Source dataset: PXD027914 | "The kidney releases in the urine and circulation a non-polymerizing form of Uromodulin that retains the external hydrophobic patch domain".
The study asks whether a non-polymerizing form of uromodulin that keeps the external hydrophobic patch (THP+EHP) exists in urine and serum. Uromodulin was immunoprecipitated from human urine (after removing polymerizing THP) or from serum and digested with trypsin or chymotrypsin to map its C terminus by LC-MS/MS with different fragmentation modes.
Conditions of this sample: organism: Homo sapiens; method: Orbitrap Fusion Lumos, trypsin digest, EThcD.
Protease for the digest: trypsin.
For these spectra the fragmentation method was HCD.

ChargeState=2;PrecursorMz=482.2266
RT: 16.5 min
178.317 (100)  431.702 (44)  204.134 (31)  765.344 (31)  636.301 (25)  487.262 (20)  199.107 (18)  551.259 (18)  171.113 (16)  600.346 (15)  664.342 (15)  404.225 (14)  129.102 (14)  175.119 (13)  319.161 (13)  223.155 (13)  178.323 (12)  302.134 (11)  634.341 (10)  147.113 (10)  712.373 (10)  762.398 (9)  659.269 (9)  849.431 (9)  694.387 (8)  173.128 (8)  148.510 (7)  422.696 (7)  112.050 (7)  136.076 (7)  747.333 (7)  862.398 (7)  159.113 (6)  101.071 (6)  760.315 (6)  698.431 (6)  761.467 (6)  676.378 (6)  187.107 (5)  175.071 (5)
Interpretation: TPESMVDGK, probability 0.99
Modifications: none
Molecular formula: C39H66N10O16S
Calculated mass: 962.4379 Da
Mass error: +0.8 ppm
Cleavages seen: 6 of 8
Identified fragments:
178.317 (100)(?)  431.702 (44)(y8++)  204.134 (31)(y2+)  765.344 (31)(y7+)  636.301 (25)(y6+)  487.262 (20)(?)  199.107 (18)(b2+)  551.259 (18)(?)  171.113 (16)(a2+)  600.346 (15)(?)  664.342 (15)(?)  404.225 (14)(?)  129.102 (14)(y1-H2O+)  175.119 (13)(?)  319.161 (13)(y3+)  223.155 (13)(?)  178.323 (12)(?)  302.134 (11)(y3-NH3+)  634.341 (10)(?)  147.113 (10)(y1+)  712.373 (10)(?)  762.398 (9)(?)  659.269 (9)(int PESMVD)  849.431 (9)(?)  694.387 (8)(?)  173.128 (8)(?)  148.510 (7)(?)  422.696 (7)(y8-H2O++)  112.050 (7)(?)  136.076 (7)(?)  747.333 (7)(y7-H2O+)  862.398 (7)(y8+)  159.113 (6)(?)  101.071 (6)(?)  760.315 (6)(b7+)  698.431 (6)(?)  761.467 (6)(?)  676.378 (6)(?)  187.107 (5)(y2-NH3+)  175.071 (5)(?)